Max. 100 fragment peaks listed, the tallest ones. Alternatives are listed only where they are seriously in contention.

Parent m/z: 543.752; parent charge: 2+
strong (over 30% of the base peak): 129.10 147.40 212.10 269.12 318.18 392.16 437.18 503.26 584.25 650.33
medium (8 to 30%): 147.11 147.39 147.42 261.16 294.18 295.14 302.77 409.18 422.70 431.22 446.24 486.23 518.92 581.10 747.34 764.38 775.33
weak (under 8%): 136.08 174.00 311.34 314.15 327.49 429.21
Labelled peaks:
y1: 147.11
y2: 261.16
y3: 318.18
y4: 446.24
y5: 503.26
y6: 650.33
y7: 764.38
y8++: 431.22
b5: 437.18
b6: 584.25
y1-H2O: 129.10
y4-NH3: 429.21
y5-NH3: 486.23
y7-NH3: 747.34
y8-NH3++: 422.70
a5: 409.18
int. PN: 212.10
int. GPN: 269.12
Proposed peptide: (pyro)-QGGPNFGQGNK [0.99]
Elemental formula: C46H67N15O16
Monoisotopic mass: 1085.4890 Da
Cleavages seen: 8 of 10
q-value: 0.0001
From protein: Hrp65 protein-like (LOC113497793, A0A7E5VYF5)
Residues: 209-219
Species: Trichoplusia ni
Observed mass: 1085.489 Da
Order not fixed by the main ion series: Q1-G3

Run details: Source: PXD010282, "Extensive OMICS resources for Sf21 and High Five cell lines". The study covers Spodoptera frugiperda and Trichoplusia ni. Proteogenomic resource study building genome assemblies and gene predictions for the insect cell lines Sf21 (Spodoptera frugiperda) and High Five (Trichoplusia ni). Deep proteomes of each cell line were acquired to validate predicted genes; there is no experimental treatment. Conditions of this sample: strain: High Five; material: cells; extract: tryptic peptides, high pH reversed-phase prefractionated; method: MaxQuant Andromeda peak list, HCD FTMS. enzyme=trypsin. The software merged each recognised isotope cluster into one peak at charge 1.